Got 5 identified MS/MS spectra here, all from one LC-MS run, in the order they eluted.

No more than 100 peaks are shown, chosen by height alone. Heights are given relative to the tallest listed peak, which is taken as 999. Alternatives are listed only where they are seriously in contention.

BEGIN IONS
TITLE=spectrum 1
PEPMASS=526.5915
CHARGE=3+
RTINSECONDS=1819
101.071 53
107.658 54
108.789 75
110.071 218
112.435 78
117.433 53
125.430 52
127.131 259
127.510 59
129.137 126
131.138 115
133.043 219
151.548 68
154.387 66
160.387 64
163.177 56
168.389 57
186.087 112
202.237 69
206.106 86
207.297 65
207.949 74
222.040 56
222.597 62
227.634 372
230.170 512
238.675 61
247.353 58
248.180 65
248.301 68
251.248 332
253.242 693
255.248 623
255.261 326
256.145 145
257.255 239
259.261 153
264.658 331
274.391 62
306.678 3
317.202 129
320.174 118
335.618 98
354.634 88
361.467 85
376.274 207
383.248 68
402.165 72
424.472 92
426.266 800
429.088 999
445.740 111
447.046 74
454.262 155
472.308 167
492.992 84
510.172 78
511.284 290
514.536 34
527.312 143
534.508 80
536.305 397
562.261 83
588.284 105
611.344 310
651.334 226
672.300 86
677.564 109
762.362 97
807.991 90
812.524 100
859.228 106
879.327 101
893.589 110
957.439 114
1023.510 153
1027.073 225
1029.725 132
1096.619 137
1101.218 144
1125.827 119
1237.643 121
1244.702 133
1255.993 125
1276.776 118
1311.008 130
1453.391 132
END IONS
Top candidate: [TMT6plex]-SHGQC[Carbamidomethyl]QDC[Carbamidomethyl]K[TMT6plex] - 0.99
Molecular formula: C57[13C]8H106N18[15N]2O21S2
Calculated monoisotopic mass: 1576.7492 Da
Cleavages seen: 7 of 8
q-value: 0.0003
Peak assignments: 101.071 is imm(Q), 110.071 is imm(H), 127.131 is reporter ion, 129.137 is reporter ion, 131.138 is reporter ion, 133.043 is imm(C(cam)), 227.634 is b2(2+), 230.170 is whole tag, 256.145 is b3(2+), 317.202 is b1, 320.174 is b4(2+), 376.274 is y1, 426.266 is a2, 454.262 is b2, 511.284 is b3, 536.305 is y2, 651.334 is y3, 762.362 is y4-NH3

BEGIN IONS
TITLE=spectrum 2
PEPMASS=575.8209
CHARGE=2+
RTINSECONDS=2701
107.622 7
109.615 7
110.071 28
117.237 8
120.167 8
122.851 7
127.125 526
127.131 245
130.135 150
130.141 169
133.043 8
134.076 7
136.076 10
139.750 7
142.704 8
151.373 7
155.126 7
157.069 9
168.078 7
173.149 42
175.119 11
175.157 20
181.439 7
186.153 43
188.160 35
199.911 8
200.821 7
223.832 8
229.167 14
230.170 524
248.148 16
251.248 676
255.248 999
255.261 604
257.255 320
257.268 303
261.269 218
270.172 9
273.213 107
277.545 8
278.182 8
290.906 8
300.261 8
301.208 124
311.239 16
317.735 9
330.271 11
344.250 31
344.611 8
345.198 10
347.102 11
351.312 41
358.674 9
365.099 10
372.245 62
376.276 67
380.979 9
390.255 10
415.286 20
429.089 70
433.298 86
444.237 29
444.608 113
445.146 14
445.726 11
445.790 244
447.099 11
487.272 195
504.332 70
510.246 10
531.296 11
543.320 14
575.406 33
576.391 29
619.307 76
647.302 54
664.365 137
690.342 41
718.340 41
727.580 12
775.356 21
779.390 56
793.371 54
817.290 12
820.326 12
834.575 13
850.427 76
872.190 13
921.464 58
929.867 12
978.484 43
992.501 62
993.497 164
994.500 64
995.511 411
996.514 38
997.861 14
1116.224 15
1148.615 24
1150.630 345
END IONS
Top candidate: [TMT6plex]-AADC[Carbamidomethyl]AGK[TMT6plex] - 0.99
Molecular formula: C42[13C]8H85N11[15N]2O15S
Calculated monoisotopic mass: 1149.6218 Da
Cleavages seen: 6 of 6
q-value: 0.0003
Peak assignments: 127.125 is reporter ion, 127.131 is reporter ion, 130.135 is reporter ion, 130.141 is reporter ion, 133.043 is imm(C(cam)), 230.170 is whole tag, 273.213 is a1, 301.208 is b1, 344.250 is a2, 372.245 is b2, 376.276 is y1, 415.286 is y2-H2O, 433.298 is y2, 487.272 is b3, 504.332 is y3, 619.307 is a4, 647.302 is b4, 664.365 is y4, 690.342 is a5, 718.340 is b5, 775.356 is b6, 779.390 is y5, 850.427 is y6, 1150.630 is precursor

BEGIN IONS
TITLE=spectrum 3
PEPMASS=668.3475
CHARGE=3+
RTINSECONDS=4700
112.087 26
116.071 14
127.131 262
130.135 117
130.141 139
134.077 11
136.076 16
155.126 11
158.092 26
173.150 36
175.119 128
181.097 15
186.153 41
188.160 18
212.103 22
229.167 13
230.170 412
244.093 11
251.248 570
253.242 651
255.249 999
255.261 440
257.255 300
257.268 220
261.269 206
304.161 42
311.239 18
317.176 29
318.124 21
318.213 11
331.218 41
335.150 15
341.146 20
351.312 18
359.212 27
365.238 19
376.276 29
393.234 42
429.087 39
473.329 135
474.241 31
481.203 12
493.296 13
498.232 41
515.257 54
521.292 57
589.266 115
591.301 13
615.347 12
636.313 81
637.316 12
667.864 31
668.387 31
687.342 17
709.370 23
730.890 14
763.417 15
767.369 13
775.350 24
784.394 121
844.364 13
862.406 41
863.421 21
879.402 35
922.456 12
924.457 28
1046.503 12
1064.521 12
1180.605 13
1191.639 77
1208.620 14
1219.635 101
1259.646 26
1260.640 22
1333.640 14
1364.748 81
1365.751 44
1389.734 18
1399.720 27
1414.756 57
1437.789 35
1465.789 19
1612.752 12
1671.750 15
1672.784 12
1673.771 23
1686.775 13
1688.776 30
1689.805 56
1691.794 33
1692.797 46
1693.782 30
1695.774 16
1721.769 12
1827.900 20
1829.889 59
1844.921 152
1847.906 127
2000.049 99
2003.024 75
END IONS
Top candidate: [TMT6plex]-EDDWSK[TMT6plex]PTAPNER - 0.90
Molecular formula: C81[13C]8H137N21[15N]2O29
Calculated monoisotopic mass: 2002.0162 Da
Cleavages seen: 10 of 12
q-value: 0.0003
Peak assignments: 112.087 is imm(R-NH3), 127.131 is reporter ion, 130.135 is reporter ion, 130.141 is reporter ion, 158.092 is y1-NH3, 175.119 is y1, 230.170 is whole tag, 304.161 is y2, 331.218 is a1, 359.212 is b1, 474.241 is b2, 498.232 is y4-NH3, 515.257 is y4, 589.266 is b3, 687.342 is y6, 709.370 is b8(2+), 767.369 is y7-NH3, 775.350 is b4, 784.394 is y7, 844.364 is b5-H2O, 1191.639 is a6, 1219.635 is b6, 1399.720 is b8-H2O, 1414.756 is y10, 2003.024 is precursor

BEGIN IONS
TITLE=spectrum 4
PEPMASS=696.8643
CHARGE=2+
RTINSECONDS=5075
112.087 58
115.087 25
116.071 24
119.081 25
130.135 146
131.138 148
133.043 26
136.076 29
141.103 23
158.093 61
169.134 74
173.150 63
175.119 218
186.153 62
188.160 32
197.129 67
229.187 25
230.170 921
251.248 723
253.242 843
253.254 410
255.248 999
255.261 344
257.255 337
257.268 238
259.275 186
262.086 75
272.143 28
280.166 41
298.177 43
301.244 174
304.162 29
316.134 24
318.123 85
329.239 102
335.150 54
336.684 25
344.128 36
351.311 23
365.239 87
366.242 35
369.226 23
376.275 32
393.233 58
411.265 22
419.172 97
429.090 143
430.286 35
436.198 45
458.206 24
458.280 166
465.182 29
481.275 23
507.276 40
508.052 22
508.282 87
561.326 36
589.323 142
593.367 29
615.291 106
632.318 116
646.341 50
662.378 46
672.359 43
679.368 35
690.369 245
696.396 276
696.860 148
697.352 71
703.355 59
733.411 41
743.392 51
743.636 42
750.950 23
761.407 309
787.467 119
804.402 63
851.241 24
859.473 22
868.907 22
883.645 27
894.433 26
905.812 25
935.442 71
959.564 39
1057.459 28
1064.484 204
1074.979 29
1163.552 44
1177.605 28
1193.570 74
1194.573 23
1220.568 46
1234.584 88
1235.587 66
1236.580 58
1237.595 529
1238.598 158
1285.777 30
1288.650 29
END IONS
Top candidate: [TMT6plex]-VEMTAPVTC[Carbamidomethyl]R - 0.99
Molecular formula: C55[13C]4H102N15[15N]O18S2
Calculated monoisotopic mass: 1391.7104 Da
Cleavages seen: 8 of 9
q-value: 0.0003
Peak assignments: 112.087 is imm(R-NH3), 130.135 is reporter ion, 131.138 is reporter ion, 133.043 is imm(C(cam)), 158.093 is y1-NH3, 175.119 is y1, 230.170 is whole tag, 280.166 is internal PVT-H2O, 298.177 is internal PVT, 301.244 is a1, 318.123 is y2-NH3, 329.239 is b1, 335.150 is y2, 419.172 is y3-NH3, 430.286 is a2, 436.198 is y3, 458.206 is internal PVTC[Carbamidomethyl], 458.280 is b2, 561.326 is a3, 589.323 is b3, 615.291 is y5-NH3, 632.318 is y5, 662.378 is a4, 672.359 is b4-H2O, 690.369 is b4, 696.860 is precursor(2+), 703.355 is y6, 733.411 is a5, 743.392 is b5-H2O, 761.407 is b5, 804.402 is y7, 935.442 is y8, 1064.484 is y9

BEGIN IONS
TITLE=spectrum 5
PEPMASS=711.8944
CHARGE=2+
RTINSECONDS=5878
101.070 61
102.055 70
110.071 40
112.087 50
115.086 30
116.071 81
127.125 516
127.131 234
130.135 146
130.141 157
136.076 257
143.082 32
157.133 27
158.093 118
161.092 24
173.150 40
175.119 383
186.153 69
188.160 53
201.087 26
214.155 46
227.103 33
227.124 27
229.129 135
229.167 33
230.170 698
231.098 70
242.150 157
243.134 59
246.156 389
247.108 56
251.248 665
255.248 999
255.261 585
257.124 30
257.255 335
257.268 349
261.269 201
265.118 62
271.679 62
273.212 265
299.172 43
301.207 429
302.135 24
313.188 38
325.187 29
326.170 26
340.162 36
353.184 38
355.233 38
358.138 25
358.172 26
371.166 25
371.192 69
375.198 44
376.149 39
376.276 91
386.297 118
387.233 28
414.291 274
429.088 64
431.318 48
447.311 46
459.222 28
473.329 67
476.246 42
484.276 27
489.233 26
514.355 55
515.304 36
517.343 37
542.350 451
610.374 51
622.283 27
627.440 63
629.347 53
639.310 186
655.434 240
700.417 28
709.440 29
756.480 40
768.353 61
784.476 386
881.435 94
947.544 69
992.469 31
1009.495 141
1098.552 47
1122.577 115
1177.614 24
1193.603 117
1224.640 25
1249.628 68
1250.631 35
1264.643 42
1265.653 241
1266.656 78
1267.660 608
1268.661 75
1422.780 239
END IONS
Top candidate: [TMT6plex]-AIQLEYTEAR - 0.99
Molecular formula: C60[13C]4H104N15[15N]O20
Calculated monoisotopic mass: 1421.7717 Da
Cleavages seen: 9 of 9
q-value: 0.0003
Peak assignments: 101.070 is imm(Q), 102.055 is imm(E), 112.087 is imm(R-NH3), 127.125 is reporter ion, 127.131 is reporter ion, 130.135 is reporter ion, 130.141 is reporter ion, 136.076 is imm(Y), 158.093 is y1-NH3, 175.119 is y1, 229.129 is y2-NH3, 230.170 is whole tag, 246.156 is y2, 273.212 is a1, 301.207 is b1, 302.135 is internal TEA, 353.184 is internal QLE-H2O, 355.233 is internal IQL, 358.172 is y3-NH3, 371.192 is internal QLE, 375.198 is y3, 386.297 is a2, 414.291 is b2, 459.222 is y4-NH3, 476.246 is y4, 484.276 is internal IQLE, 514.355 is a3, 542.350 is b3, 622.283 is y5-NH3, 627.440 is a4, 639.310 is y5, 655.434 is b4, 756.480 is a5, 768.353 is y6, 784.476 is b5, 881.435 is y7, 947.544 is b6, 992.469 is y8-NH3, 1009.495 is y8, 1122.577 is y9, 1422.780 is precursor

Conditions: The origin of the sample is Cyprinodon variegatus. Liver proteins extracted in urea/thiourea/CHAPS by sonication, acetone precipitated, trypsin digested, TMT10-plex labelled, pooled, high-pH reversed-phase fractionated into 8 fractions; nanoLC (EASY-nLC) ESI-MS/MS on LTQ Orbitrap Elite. Peptides were generated by digestion with trypsin. Tandem mass spectra were obtained on LTQ Orbitrap Elite.